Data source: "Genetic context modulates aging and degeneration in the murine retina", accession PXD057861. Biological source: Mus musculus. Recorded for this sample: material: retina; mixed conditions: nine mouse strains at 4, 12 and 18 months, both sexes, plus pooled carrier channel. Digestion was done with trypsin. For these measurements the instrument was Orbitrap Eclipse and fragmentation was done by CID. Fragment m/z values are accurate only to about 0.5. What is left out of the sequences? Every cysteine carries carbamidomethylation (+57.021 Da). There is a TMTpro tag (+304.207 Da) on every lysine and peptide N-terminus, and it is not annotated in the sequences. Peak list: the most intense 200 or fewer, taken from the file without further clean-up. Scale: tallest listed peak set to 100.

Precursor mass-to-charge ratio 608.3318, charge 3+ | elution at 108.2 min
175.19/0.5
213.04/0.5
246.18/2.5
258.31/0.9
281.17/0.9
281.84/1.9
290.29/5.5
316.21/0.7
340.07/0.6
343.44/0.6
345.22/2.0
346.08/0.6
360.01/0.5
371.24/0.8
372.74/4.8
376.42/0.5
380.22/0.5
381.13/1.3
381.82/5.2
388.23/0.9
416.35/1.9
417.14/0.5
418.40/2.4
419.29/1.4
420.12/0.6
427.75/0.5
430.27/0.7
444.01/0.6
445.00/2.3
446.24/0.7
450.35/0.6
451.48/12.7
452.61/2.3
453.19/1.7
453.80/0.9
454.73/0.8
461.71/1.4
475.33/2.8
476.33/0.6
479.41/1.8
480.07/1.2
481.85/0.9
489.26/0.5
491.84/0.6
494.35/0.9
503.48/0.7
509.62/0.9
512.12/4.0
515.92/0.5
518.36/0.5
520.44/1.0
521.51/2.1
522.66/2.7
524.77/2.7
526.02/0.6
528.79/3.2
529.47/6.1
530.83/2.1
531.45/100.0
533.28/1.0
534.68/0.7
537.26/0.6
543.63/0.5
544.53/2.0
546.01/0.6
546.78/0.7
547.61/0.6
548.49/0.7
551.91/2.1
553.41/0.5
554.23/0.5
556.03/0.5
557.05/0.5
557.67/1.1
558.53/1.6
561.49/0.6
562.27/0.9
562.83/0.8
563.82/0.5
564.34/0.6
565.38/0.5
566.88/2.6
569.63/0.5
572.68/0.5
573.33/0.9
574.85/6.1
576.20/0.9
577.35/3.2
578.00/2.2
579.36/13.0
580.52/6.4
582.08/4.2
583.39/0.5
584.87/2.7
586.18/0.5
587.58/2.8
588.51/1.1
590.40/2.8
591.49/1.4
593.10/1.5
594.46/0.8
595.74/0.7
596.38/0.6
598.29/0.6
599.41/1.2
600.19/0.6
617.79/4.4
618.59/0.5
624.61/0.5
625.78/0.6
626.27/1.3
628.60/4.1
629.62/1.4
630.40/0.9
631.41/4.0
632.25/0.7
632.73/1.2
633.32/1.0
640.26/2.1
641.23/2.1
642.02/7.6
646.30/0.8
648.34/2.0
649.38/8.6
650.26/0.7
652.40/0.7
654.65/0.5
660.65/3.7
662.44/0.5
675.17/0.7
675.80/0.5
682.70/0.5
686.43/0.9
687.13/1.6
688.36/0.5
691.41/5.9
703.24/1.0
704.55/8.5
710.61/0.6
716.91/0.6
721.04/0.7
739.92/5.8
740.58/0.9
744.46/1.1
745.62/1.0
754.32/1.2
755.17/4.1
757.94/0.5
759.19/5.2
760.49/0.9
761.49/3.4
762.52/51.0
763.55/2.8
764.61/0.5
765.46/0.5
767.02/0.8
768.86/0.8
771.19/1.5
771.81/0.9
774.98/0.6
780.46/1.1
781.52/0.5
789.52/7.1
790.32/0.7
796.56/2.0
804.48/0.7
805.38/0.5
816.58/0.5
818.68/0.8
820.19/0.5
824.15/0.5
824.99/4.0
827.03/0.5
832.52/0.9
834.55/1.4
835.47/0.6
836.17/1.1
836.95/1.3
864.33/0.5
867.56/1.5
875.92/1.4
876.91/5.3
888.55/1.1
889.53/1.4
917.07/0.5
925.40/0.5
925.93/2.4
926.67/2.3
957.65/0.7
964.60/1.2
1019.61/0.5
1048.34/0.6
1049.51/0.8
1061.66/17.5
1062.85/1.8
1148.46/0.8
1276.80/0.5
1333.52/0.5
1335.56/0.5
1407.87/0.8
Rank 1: AGDTIPCIFQAVAR
Assignment confidence: very strong, 99%
Mods: only the fixed ones | Formula: C74[13C]7H132N20[15N]2O23S | Precursor mass error: +0.2 ppm | Cleavages seen: 7 of 13 | Protein match: Long-chain fatty acid transport protein 1 (Slc27a1, Q60714) | Protein's organism: Mus musculus | Residues the ladder does not order: A1-T4, P6-I8, F9-Q10
What each peak is: y2 = 246.18; y9²⁺ = 531.45; b8²⁺ = 566.88; b4 = 649.38; b4 isotope = 650.26; y6 = 691.41; b10²⁺ = 704.55; b11²⁺ = 739.92; b5 = 762.52; b5 isotope = 763.55; b12²⁺ = 789.52; b13²⁺ = 824.99; y9 = 1061.66; y9 isotope = 1062.85